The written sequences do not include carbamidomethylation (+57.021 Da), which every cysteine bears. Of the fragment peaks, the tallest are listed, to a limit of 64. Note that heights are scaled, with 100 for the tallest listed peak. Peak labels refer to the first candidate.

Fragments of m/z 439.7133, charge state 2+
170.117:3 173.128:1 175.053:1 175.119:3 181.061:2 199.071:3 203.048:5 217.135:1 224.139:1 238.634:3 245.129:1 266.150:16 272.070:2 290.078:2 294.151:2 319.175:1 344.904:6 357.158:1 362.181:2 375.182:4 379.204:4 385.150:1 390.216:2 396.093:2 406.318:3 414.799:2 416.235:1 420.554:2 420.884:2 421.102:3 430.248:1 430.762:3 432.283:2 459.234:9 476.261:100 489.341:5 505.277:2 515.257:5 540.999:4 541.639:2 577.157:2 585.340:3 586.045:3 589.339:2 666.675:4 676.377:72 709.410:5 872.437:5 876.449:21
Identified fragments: 175.119 y(1) +R, 379.204 y(3) +FG, 476.261 y(4) +P, 238.634 y(4)^2+, 589.339 y(5) +I, 676.377 y(6) +S, 203.048 b(1) +(+42.01)-C, 290.078 b(2) +S, 362.181 y(3)-NH3, 459.234 y(4)-NH3, 272.070 b(2)-H2O, 385.150 b(3)-H2O, 175.053 a(1), 217.135 int(PF-CO), 245.129 int(PF)
Suggested sequence: (+42.01)-CSIPFGR
Estimated confidence: 99%
Chemical formula: C38H59N11O11S | Calculated monoisotopic mass: 877.4116 Da | Backbone bonds with an ion: 5 of 6 | Order not fixed by the main ion series: F5-G6

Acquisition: Taxonomy: Physcomitrium patens. Enzyme: trypsin. Instrument used: LTQ Orbitrap Velos.